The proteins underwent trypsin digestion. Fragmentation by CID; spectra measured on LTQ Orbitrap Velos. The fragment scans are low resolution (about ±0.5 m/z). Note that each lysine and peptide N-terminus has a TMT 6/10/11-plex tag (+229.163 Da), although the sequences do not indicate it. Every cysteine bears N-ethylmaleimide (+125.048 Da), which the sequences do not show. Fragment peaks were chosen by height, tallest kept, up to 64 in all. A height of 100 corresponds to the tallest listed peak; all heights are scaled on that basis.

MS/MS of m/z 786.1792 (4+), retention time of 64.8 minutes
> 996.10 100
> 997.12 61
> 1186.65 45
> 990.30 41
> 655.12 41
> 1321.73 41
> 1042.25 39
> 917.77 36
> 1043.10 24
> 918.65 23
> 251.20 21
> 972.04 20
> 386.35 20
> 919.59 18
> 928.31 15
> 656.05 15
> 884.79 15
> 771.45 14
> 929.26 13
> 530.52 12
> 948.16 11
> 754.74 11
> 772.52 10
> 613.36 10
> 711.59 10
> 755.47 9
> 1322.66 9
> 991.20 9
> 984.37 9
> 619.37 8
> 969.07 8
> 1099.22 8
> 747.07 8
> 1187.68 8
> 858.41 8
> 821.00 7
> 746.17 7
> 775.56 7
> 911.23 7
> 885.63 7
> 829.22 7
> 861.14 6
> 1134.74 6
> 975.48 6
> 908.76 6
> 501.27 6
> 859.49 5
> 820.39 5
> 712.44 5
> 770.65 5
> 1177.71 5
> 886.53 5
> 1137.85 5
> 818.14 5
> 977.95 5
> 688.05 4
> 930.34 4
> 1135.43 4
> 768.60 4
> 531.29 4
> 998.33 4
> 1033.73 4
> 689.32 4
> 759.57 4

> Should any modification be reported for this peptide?
No modifications to list.

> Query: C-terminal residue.
Arginine (R)

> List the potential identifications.
ALKPPCDLSMQSVEIAGTTDGIRR (very high)

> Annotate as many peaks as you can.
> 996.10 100 unassigned
> 997.12 61 unassigned
> 1186.65 45 unassigned
> 990.30 41 b23+++
> 655.12 41 b7++
> 1321.73 41 unassigned
> 1042.25 39 b14++
> 917.77 36 y17++
> 1043.10 24 unassigned
> 918.65 23 unassigned
> 251.20 21 y4++
> 972.04 20 unassigned
> 386.35 20 a2 or b3++
> 919.59 18 unassigned
> 928.31 15 b12++
> 656.05 15 unassigned
> 884.79 15 b11++
> 771.45 14 b3
> 929.26 13 unassigned
> 530.52 12 y10++
> 948.16 11 y23+++
> 754.74 11 b9++ or b3-NH3
> 772.52 10 unassigned
> 613.36 10 unassigned
> 711.59 10 b8++
> 755.47 9 unassigned
> 1322.66 9 unassigned
> 991.20 9 unassigned
> 984.37 9 unassigned
> 619.37 8 unassigned
> 969.07 8 unassigned
> 1099.22 8 unassigned
> 747.07 8 unassigned
> 1187.68 8 unassigned
> 858.41 8 y8-NH3
> 821.00 7 unassigned
> 746.17 7 unassigned
> 775.56 7 unassigned
> 911.23 7 unassigned
> 885.63 7 unassigned
> 829.22 7 unassigned
> 861.14 6 y16++
> 1134.74 6 unassigned
> 975.48 6 unassigned
> 908.76 6 unassigned
> 501.27 6 y4
> 859.49 5 y8-NH3 13C
> 820.39 5 unassigned
> 712.44 5 unassigned
> 770.65 5 unassigned
> 1177.71 5 unassigned
> 886.53 5 unassigned
> 1137.85 5 y20++
> 818.14 5 unassigned
> 977.95 5 unassigned
> 688.05 4 y13++
> 930.34 4 unassigned
> 1135.43 4 unassigned
> 768.60 4 unassigned
> 531.29 4 unassigned
> 998.33 4 unassigned
> 1033.73 4 unassigned
> 689.32 4 unassigned
> 759.57 4 unassigned

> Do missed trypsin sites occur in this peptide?
1 altogether: after R23.

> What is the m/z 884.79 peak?
What appears at m/z 884.79 is b11++, namely the first 11 residues (ALKPPCDLSMQ), charge 2+.

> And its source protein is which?
Long-chain-fatty-acid--CoA ligase 1 (Acsl1, P41216), residues 50 to 73.

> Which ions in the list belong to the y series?
y4, y10, y13, y16, y17, y20 and y23.